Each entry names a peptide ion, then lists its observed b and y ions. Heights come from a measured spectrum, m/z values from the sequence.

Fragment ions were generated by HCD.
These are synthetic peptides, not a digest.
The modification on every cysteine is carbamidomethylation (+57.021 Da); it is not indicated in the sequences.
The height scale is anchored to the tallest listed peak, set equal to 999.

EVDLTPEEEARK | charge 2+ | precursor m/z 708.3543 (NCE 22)
1269.5957 | 19 (b11)
1187.5902 | 116 (y10)
1072.5634 | 47 (y9)
959.4792 | 285 (y8)
858.4316 | 999 (y7)
643.8329 | 66 (y11^2)
632.3362 | 39 (y5)
594.2988 | 198 (y10^2)
558.2770 | 328 (b5)
536.7853 | 182 (y9^2)
503.2936 | 15 (y4)
480.2433 | 20 (y8^2)
457.2293 | 130 (b4)
429.7194 | 15 (y7^2)
374.2510 | 18 (y3)
344.1452 | 114 (b3)
229.1183 | 60 (b2)
147.1128 | 17 (y1)

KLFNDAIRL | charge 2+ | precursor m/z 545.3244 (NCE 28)
961.5466 | 520 (y8)
848.4625 | 999 (y7)
802.4457 | 23 (b7)
701.3940 | 274 (y6)
689.3617 | 16 (b6)
618.3246 | 52 (b5)
587.3511 | 105 (y5)
503.2976 | 10 (b4)
481.2769 | 7 (y8^2)
479.7771 | 64 (b8^2)
472.3242 | 187 (y4)
424.7349 | 10 (y7^2)
401.2871 | 34 (y3)
389.2547 | 47 (b3)
345.1845 | 13 (b6^2)
294.1792 | 3 (y5^2)
288.2030 | 48 (y2)
242.1863 | 118 (b2)
132.1019 | 12 (y1)

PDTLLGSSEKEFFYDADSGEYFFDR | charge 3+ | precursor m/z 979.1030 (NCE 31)
1778.7333 | 45 (y14)
1631.6649 | 107 (y13)
1484.5964 | 183 (y12)
1451.7053 | 33 (b13)
1321.5331 | 338 (y11)
1304.6368 | 107 (b12)
1255.0452 | 52 (y21^2)
1206.5062 | 297 (y10)
1198.5032 | 99 (y20^2)
1169.9924 | 35 (y19^2)
1157.5685 | 71 (b11)
1135.4691 | 337 (y9)
1028.5259 | 35 (b10)
1020.4421 | 510 (y8)
958.4335 | 28 (b17^2)
933.4101 | 317 (y7)
900.4309 | 55 (b9)
876.3887 | 87 (y6)
865.4014 | 35 (b15^2)
747.3461 | 294 (y5)
684.3563 | 47 (b7)
652.8221 | 50 (b12^2)
597.3243 | 52 (b6)
584.2827 | 184 (y4)
540.3028 | 217 (b5)
437.2143 | 165 (y3)
427.2187 | 493 (b4)
314.1347 | 999 (b3)
290.1459 | 74 (y2)
213.0870 | 564 (b2)
175.1190 | 436 (y1)

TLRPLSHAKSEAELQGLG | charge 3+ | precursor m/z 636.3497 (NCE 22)
859.9628 | 999 (b16^2)
831.4521 | 539 (b15^2)
767.4229 | 285 (b14^2)
710.8808 | 110 (b13^2)
646.3595 | 26 (b12^2)
610.8409 | 12 (b11^2)
487.2875 | 8 (y5)
438.7561 | 12 (b8^2)
374.2034 | 55 (y4)
371.2401 | 8 (b3)
246.1448 | 105 (y3)
189.1234 | 89 (y2)

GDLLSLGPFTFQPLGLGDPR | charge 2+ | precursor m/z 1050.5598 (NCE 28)
1701.8959 | 39 (y16)
1614.8639 | 27 (y15)
1501.7798 | 285 (y14)
1444.7583 | 260 (y13)
1347.7056 | 32 (y12)
1200.6372 | 85 (y11)
1099.5895 | 104 (y10)
1001.5302 | 12 (b10)
952.5211 | 91 (y9)
824.4625 | 311 (y8)
807.9355 | 22 (y15^2)
751.3936 | 38 (y14^2)
727.4097 | 7 (y7)
722.8828 | 41 (y13^2)
656.3614 | 27 (b7)
614.3256 | 65 (y6)
599.3399 | 32 (b6)
557.3042 | 24 (y5)
486.2558 | 81 (b5)
444.2201 | 47 (y4)
399.2238 | 40 (b4)
387.1987 | 7 (y3)
286.1397 | 166 (b3)
272.1717 | 999 (y2)
175.1190 | 30 (y1)

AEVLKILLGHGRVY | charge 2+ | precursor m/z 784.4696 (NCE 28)
1367.8522 | 25 (y12)
1268.7838 | 96 (y11)
1155.6997 | 299 (y10)
1131.6885 | 18 (b11)
1074.6670 | 78 (b10)
1027.6047 | 719 (y9)
937.6081 | 61 (b9)
914.5207 | 785 (y8)
880.5866 | 230 (b8)
801.4366 | 627 (y7)
767.5026 | 324 (b7)
748.9510 | 43 (y13^2)
693.9326 | 422 (b13^2)
688.3525 | 999 (y6)
684.4297 | 336 (y12^2)
654.4185 | 516 (b6)
644.3984 | 381 (b12^2)
634.8955 | 313 (y11^2)
631.3311 | 257 (y5)
578.3535 | 340 (y10^2)
541.3344 | 117 (b5)
514.3060 | 25 (y9^2)
494.2722 | 232 (y4)
457.7640 | 8 (y8^2)
437.2507 | 53 (y3)
413.2395 | 356 (b4)
300.1554 | 910 (b3)
281.1496 | 6 (y2)
201.0870 | 359 (b2)
182.0812 | 14 (y1)

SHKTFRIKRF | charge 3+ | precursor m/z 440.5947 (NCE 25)
616.8724 | 36 (y9^2)
563.3664 | 15 (y4)
548.3429 | 999 (y8^2)
484.2954 | 210 (y7^2)
322.1874 | 18 (y2)
225.0982 | 327 (b2)
166.0863 | 12 (y1)

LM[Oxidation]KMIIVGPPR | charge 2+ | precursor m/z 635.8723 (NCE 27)
1010.6179 | 914 (y9)
882.5229 | 999 (y8)
845.4987 | 167 (b7)
751.4825 | 733 (y7)
746.4303 | 84 (b6)
638.3984 | 730 (y6)
633.3463 | 252 (b5)
579.3303 | 462 (y10^2)
525.3143 | 494 (y5)
520.2622 | 289 (b4)
505.8126 | 722 (y9^2)
426.2459 | 606 (y4)
389.2217 | 189 (b3)
369.2245 | 149 (y3)
261.1267 | 397 (b2)
175.1190 | 169 (y1)

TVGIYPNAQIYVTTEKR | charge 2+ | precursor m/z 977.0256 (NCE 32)
1752.9279 | 34 (y15)
1582.8224 | 251 (y13)
1420.7471 | 461 (b13)
1419.7590 | 999 (y12)
1322.7063 | 117 (y11)
1208.6633 | 100 (y10)
1137.6262 | 163 (y9)
1009.5677 | 176 (y8)
926.5018 | 11 (y16^2)
896.4836 | 267 (y7)
876.9676 | 29 (y15^2)
816.4250 | 15 (b8)
791.9149 | 215 (y13^2)
733.4203 | 90 (y6)
710.3832 | 329 (y12^2)
661.8568 | 19 (y11^2)
634.3519 | 111 (y5)
604.8353 | 25 (y10^2)
534.2922 | 27 (b5)
533.3042 | 33 (y4)
505.2875 | 12 (y8^2)
432.2565 | 25 (y3)
371.2289 | 160 (b4)
303.2139 | 90 (y2)
258.1448 | 402 (b3)
201.1234 | 155 (b2)
175.1190 | 85 (y1)

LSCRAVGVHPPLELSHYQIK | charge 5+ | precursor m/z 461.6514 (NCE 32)
1227.6732 | 61 (y10)
1017.5364 | 71 (y8)
888.4938 | 59 (y7)
843.4506 | 169 (b8)
775.4097 | 262 (y6)
744.3821 | 60 (b7)
708.8745 | 143 (b13^2)
688.3777 | 171 (y5)
662.8666 | 999 (y11^2)
614.3402 | 526 (y10^2)
587.8111 | 115 (b11^2)
565.8138 | 73 (y9^2)
551.3188 | 361 (y4)
509.2718 | 86 (y8^2)
487.9331 | 92 (y12^3)
442.2468 | 470 (y11^3)
409.8959 | 114 (y10^3)
388.2554 | 59 (y3)
388.2085 | 108 (y6^2)
344.6925 | 160 (y5^2)
260.1969 | 180 (y2)
201.1234 | 120 (b2)
147.1128 | 382 (y1)

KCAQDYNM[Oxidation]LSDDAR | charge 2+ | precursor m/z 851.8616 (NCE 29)
1574.6210 | 150 (y13)
1457.5671 | 182 (b12)
1414.5903 | 258 (y12)
1343.5532 | 156 (y11)
1342.5402 | 94 (b11)
1215.4946 | 240 (y10)
1140.4812 | 60 (b9)
1100.4677 | 265 (y9)
937.4044 | 201 (y8)
823.3615 | 84 (y7)
787.8141 | 107 (y13^2)
766.3188 | 77 (b6)
676.3260 | 155 (y6)
603.2555 | 271 (b5)
563.2420 | 253 (y5)
488.2286 | 67 (b4)
476.2100 | 103 (y4)
361.1830 | 257 (y3)
360.1700 | 95 (b3)
289.1329 | 225 (b2)
246.1561 | 999 (y2)
175.1190 | 94 (y1)

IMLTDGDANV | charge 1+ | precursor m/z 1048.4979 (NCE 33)
746.3389 | 89 (b7)
574.2905 | 83 (b5)
459.2636 | 89 (b4)
358.2159 | 191 (b3)
245.1318 | 999 (b2)
232.1292 | 102 (y2)

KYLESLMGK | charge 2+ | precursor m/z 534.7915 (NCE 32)
940.4808 | 850 (y8)
922.4703 | 60 (b8)
865.4488 | 67 (b7)
777.4175 | 937 (y7)
734.4083 | 129 (b6)
664.3334 | 389 (y6)
621.3243 | 46 (b5)
535.2908 | 999 (y5)
534.2922 | 49 (b4)
470.7440 | 11 (y8^2)
448.2588 | 130 (y4)
405.2496 | 84 (b3)
335.1747 | 514 (y3)
292.1656 | 147 (b2)
204.1343 | 662 (y2)
147.1128 | 201 (y1)